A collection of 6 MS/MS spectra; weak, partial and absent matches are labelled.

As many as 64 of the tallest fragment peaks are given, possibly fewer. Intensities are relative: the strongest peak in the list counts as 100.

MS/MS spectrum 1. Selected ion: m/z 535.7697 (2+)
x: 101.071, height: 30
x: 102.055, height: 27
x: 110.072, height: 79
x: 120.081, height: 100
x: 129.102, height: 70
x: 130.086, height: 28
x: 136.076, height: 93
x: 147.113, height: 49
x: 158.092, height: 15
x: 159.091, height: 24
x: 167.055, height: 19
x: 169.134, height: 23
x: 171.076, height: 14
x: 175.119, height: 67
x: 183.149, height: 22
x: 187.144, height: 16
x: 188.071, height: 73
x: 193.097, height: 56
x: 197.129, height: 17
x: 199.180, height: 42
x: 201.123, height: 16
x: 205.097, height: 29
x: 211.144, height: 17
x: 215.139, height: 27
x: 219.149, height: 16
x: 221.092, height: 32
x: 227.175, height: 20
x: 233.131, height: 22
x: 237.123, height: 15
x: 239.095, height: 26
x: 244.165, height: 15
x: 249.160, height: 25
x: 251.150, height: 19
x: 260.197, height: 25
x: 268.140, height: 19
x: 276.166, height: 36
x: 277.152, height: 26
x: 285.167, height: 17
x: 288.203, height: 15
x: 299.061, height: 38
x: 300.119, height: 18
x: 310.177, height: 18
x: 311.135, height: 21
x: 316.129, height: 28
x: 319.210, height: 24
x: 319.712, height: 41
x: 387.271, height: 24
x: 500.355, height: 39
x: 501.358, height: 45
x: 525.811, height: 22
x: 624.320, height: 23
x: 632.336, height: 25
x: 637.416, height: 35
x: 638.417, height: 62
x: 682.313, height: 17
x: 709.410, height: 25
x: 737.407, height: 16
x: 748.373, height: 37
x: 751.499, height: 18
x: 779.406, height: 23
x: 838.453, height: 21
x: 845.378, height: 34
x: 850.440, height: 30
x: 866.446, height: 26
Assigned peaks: 175.119: y1; 632.336: y5; 779.406: y6; 850.440: y7; 221.092: b2; 158.092: y1-NH3; 193.097: a2; 101.071: imm Q; 102.055: imm E; 120.081: imm F; 136.076: imm Y
Hits:
#1 GYAFQELSR, 0.55
#2 something unlisted, 0.45
Precursor neutral mass: 1069.525 Da

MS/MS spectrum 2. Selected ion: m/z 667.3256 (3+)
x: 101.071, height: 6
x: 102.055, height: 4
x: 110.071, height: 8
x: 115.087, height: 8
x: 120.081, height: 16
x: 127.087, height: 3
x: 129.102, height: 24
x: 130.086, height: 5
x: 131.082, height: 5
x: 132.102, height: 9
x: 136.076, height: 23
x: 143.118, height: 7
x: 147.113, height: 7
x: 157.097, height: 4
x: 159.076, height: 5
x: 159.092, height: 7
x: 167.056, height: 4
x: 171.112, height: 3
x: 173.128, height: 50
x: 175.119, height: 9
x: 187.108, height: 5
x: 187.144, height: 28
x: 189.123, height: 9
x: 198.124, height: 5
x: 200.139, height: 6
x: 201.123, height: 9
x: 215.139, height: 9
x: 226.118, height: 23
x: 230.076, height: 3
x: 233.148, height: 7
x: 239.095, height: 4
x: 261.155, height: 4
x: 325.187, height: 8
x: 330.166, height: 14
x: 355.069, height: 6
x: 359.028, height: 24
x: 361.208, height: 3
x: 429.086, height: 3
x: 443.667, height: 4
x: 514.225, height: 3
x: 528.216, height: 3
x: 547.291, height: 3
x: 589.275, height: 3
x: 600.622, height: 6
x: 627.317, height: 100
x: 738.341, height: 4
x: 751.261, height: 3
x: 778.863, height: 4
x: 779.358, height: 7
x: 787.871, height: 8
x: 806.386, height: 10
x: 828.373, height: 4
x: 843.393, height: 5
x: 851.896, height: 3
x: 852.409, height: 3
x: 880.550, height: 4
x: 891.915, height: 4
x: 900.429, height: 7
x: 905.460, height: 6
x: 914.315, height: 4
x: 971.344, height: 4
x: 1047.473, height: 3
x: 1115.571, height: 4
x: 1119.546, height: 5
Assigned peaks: 147.113: y1; 261.155: y2; 131.082: y2²⁺; 738.341: y13²⁺; 787.871: y14²⁺; 851.896: y15²⁺; 900.429: y16²⁺; 600.622: y16³⁺; 201.123: b2; 129.102: y1-H2O; 130.086: y1-NH3; 778.863: y14-H2O²⁺; 779.358: y14-NH3²⁺; 843.393: y15-NH3²⁺; 891.915: y16-NH3²⁺; 173.128: a2; 325.187: PQV internal; 101.071: imm Q; 136.076: imm Y
Hits:
#1 SLPQVVYSDIDVSNLANK plus a calcium ion in place of two protons (+37.947 Da), site not determined, 0.35
#2 something unlisted, 0.65
Precursor neutral mass: 1998.955 Da

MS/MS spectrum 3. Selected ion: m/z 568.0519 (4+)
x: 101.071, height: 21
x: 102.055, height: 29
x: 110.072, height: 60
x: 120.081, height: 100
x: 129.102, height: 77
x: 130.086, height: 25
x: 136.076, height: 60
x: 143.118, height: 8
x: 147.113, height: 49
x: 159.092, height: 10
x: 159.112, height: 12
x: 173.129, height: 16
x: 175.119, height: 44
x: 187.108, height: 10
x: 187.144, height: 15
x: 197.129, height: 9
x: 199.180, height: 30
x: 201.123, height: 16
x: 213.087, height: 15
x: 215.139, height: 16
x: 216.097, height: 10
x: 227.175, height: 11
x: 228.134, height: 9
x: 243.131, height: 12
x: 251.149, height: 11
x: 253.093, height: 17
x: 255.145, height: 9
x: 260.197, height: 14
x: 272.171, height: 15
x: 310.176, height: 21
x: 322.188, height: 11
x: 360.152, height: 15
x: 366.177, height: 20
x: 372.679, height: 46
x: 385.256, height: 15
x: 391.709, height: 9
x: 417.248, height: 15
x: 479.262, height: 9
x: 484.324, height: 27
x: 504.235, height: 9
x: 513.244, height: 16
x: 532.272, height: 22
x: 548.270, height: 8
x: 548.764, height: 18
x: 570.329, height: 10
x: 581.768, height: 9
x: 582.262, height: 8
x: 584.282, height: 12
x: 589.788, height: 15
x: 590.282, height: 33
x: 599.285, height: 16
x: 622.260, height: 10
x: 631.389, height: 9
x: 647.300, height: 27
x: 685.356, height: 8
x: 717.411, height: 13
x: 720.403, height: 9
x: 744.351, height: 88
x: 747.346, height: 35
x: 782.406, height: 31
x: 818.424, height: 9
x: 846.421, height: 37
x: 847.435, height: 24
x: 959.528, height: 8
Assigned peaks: 147.113: y1; 260.197: y2; 187.144: y3²⁺; 717.411: y6; 513.244: b9²⁺; 548.764: b10²⁺; 366.177: b10³⁺; 599.285: b11²⁺; 129.102: y1-H2O; 130.086: y1-NH3; 504.235: b9-H2O²⁺; 590.282: b11-H2O²⁺; 101.071: imm Q; 102.055: imm E; 110.072: imm H; 120.081: imm F
Hits:
#1 KPFGHN[+0.9840]QSQATILEENTILK, 0.70
#2 KPFGHNQ[+0.9840]SQATILEENTILK, 0.05
#3 KPFGHNQSQ[+0.9840]ATILEENTILK, 0.05
#4 something unlisted, 0.20
Precursor neutral mass: 2268.178 Da

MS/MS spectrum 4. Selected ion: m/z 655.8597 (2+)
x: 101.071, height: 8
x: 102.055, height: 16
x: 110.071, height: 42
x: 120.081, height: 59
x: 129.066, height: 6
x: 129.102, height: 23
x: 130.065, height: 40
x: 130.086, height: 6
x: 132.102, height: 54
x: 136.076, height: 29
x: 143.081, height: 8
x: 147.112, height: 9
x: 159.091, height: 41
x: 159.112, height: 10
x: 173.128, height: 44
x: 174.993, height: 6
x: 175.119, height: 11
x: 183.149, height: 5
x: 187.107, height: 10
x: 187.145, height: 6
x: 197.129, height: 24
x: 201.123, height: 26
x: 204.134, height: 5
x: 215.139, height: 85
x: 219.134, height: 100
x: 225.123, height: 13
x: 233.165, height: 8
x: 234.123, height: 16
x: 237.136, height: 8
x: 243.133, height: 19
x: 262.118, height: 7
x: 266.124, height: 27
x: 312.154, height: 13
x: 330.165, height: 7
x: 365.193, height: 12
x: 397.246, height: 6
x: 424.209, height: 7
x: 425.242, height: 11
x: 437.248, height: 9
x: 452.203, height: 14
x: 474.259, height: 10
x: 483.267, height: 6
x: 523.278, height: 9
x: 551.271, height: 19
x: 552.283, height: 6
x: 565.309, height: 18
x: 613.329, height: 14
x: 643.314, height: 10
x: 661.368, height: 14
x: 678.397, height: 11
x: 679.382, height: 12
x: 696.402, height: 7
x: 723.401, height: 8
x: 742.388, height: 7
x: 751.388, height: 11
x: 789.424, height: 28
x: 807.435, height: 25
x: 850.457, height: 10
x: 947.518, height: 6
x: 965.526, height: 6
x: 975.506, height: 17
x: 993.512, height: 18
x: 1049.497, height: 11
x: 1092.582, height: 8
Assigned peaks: 132.102: y1; 219.134: y2; 243.133: b2; 330.165: b3; 679.382: b6; 807.435: b7; 993.512: b8; 1092.582: b9; 201.123: y2-H2O; 751.388: y6-H2O; 850.457: y7-H2O; 225.123: b2-H2O; 312.154: b3-H2O; 425.242: b4-H2O; 661.368: b6-H2O; 789.424: b7-H2O; 975.506: b8-H2O; 102.055: a1; 215.139: a2; 159.112: VS-CO internal; 187.107: VS internal; 237.136: VH internal; 266.124: HQ internal; 365.193: VHQ internal; 437.248: SLVH internal; 452.203: HQW internal; 551.271: VHQW internal; 101.071: imm Q; 110.071: imm H; 159.091: imm W
Hits:
#1 ELSLVHQWVSL, 0.99
Share of listed intensity explained: 60%
Species: Drosophila melanogaster
Precursor neutral mass: 1309.705 Da
Order taken from the database: E1-L2, L4-H6

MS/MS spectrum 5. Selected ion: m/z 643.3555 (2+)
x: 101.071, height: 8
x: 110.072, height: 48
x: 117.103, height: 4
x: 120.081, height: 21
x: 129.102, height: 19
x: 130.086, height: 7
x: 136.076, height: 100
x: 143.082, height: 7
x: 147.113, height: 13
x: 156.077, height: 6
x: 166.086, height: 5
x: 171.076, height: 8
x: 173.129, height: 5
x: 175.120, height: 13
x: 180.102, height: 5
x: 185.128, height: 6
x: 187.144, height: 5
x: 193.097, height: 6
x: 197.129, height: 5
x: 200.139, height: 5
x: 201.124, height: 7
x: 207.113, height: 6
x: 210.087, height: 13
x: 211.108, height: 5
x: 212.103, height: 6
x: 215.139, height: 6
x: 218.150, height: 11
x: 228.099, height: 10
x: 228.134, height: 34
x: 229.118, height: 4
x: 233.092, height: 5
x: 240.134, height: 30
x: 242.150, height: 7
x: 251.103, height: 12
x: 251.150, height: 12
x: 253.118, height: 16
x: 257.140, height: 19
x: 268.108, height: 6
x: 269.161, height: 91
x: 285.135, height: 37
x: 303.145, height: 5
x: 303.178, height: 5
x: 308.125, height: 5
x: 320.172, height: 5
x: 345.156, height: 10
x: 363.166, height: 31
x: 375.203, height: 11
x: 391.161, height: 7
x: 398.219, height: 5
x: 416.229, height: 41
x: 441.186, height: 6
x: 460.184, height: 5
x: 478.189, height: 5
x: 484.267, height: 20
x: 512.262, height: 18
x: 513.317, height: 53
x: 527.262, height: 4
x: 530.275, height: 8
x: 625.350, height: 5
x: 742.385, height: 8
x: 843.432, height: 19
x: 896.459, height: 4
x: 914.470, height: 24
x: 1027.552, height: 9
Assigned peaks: 175.120: y1; 303.178: y2; 513.317: y4; 742.385: y6; 843.432: y7; 914.470: y8; 1027.552: y9; 896.459: y8-H2O; 240.134: b3-H2O; 101.071: imm Q
Hits:
#1 GSLLATNDPIQR isolated at M+1, 0.90
Share of listed intensity explained: 18%
Species: Drosophila melanogaster
Precursor neutral mass: 1284.696 Da (M+1 peak)
Order taken from the database: G1-L3, N7-D8, P9-I10

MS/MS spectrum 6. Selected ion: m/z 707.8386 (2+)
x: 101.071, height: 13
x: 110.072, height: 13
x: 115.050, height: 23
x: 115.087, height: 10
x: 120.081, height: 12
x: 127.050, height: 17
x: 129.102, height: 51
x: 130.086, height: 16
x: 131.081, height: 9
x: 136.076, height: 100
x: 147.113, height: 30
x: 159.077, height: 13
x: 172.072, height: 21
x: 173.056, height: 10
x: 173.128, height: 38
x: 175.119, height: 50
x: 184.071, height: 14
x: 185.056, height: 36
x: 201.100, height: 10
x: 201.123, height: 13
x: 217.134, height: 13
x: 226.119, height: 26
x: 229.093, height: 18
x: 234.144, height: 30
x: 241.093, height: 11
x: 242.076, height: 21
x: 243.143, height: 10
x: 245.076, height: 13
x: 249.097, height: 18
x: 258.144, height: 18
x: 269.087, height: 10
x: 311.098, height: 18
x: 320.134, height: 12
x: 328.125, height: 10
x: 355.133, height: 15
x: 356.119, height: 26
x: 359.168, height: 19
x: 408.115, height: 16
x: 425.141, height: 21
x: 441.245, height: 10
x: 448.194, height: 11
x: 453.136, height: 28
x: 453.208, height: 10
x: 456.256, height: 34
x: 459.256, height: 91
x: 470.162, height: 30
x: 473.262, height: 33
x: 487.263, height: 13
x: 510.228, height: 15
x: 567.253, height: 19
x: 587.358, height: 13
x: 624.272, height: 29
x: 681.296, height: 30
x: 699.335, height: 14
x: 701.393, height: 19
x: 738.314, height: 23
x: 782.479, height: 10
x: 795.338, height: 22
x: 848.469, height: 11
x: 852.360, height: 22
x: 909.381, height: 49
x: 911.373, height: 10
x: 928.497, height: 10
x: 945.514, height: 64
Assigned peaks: 147.113: y1; 234.144: y2; 459.256: y4; 701.393: y6; 848.469: y7; 945.514: y8; 473.262: y8²⁺; 185.056: b2; 242.076: b3; 356.119: b4; 470.162: b5; 129.102: y1-H2O; 130.086: y1-NH3; 441.245: y4-H2O; 453.136: b5-NH3; 328.125: a4; 269.087: N[-17.0265]GN internal; 487.263: PFNK internal; 101.071: imm Q; 120.081: imm F
Hits:
#1 SN[-17.0265]GNNPFNKPQSK, 0.65
#2 something unlisted, 0.35
Precursor neutral mass: 1413.663 Da

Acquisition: The biological source of the sample is Drosophila melanogaster. Proteolysis was carried out with trypsin. Fragmentation by HCD; spectra measured on Q Exactive.